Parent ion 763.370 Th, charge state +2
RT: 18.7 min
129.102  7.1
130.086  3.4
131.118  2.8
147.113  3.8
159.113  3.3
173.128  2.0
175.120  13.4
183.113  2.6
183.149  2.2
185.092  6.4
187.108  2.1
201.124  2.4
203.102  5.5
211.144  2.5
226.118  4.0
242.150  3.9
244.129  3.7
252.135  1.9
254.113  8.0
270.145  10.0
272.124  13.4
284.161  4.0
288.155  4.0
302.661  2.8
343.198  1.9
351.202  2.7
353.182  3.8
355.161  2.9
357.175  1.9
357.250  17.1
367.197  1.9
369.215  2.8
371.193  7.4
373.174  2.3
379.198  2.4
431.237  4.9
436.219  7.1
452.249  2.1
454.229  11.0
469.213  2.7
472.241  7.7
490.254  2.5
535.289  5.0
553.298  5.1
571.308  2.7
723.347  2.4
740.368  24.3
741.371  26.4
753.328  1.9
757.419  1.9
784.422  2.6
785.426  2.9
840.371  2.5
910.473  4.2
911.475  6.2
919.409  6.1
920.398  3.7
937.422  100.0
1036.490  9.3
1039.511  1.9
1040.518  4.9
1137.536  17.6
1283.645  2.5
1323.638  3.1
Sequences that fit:
1. TTSVTVPSSTSSTDR - 0.99
Modifications: none | Formula: C60H104N18O28 | Theoretical neutral mass: 1524.7267 Da | Explained intensity: 54% | Source protein: Lamin dm0 (EmuJ_000973500, A0A068YB74) | Location: 32-46 | Species: Echinococcus multilocularis | Observed mass: 1524.725 Da | Order taken from the database: S3-V4, S8-D14
Assignments: y1 at 175.120 | y8 at 840.371 | y9 at 937.422 | y9²⁺ at 469.213 | y10 at 1036.490 | y11 at 1137.536 | y13 at 1323.638 | b2 at 203.102 | b5 at 490.254 | y9-H2O at 919.409 | y9-NH3 at 920.398 | b2-H2O at 185.092 | b3-H2O at 272.124 | b4-H2O at 371.193 | b5-H2O at 472.241 | b6-H2O at 571.308 | int. SV-CO at 159.113 | int. VT-CO at 173.128 | int. VT-H2O at 183.113 | int. SV at 187.108 | int. VT at 201.124 | int. TSV-H2O at 270.145 | int. VPS at 284.161 | int. TSV at 288.155 | int. PSST at 373.174

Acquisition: Biological source: Echinococcus multilocularis. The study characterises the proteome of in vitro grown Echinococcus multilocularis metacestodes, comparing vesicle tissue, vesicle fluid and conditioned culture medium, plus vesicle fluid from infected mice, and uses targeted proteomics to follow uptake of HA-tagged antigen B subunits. Conditions of this sample: material: metacestode vesicle tissue; method: nanoLC C18, Q Exactive, data-dependent label-free. Digestion enzyme: trypsin. Fragmentation type: HCD.